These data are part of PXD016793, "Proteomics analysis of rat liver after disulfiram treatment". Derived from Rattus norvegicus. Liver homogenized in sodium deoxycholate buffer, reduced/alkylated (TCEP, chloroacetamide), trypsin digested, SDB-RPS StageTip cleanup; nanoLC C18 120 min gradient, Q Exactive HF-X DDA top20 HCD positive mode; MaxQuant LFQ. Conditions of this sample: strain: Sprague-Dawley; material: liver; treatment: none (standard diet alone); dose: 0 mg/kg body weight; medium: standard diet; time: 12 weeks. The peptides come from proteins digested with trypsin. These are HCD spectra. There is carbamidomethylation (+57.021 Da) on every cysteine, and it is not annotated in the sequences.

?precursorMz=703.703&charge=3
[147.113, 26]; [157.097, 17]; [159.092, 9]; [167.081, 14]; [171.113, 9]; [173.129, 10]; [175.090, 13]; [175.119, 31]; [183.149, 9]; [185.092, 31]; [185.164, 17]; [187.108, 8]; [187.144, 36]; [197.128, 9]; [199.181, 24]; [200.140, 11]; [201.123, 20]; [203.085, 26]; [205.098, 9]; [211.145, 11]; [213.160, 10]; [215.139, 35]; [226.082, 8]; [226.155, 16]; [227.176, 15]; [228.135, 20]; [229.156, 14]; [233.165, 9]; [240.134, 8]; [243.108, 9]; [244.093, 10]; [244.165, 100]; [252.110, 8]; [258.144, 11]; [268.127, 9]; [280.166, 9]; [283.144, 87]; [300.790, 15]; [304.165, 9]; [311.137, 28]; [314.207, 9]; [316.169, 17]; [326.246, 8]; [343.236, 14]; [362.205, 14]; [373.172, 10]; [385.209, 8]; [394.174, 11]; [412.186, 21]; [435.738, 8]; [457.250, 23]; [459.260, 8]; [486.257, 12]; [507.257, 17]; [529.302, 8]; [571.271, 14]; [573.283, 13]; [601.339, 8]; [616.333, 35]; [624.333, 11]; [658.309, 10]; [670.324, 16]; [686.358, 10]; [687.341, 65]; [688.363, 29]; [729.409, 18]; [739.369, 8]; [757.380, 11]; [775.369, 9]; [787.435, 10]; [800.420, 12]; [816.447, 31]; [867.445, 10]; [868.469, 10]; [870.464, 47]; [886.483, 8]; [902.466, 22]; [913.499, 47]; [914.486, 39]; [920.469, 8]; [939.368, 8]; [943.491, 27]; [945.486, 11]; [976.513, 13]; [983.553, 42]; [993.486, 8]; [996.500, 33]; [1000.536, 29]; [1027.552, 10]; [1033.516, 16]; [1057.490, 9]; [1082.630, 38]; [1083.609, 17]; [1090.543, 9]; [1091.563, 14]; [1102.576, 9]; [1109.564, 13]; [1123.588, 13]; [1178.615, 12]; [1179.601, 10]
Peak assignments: {"147.11": "y1", "226.16": "y2-H2O", "244.17": "y2", "283.14": "a2", "311.14": "b2", "314.21": "internal TLV", "343.24": "y3", "362.21": "internal FTL", "373.17": "internal KDE", "385.21": "internal ISPS", "394.17": "b3-H2O", "412.19": "b3", "457.25": "y9^2+", "486.26": "internal KDEI", "507.26": "b4-H2O", "529.30": "y5", "571.27": "internal PSLSAD", "616.33": "y6", "624.33": "b5", "729.41": "y7", "816.45": "y8", "867.45": "b7", "913.50": "y9", "996.50": "b8", "1000.54": "y10", "1091.56": "b9-H2O", "1178.62": "b10-H2O", "1179.60": "b10-NH3"}
Matches:
1. YFTLVKDEISPSLSADVPK: 0.90
Elemental formula: C97H153N21O31
Monoisotopic mass: 2108.1041 Da
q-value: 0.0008
Protein match: Ethanolamine kinase 2 (Etnk2, D3ZRW8)
Organism: Rattus norvegicus
Measured neutral mass: 2108.087 Da
Order taken from the database: Y1-F2, L4-V5, K6-D7, A15-D16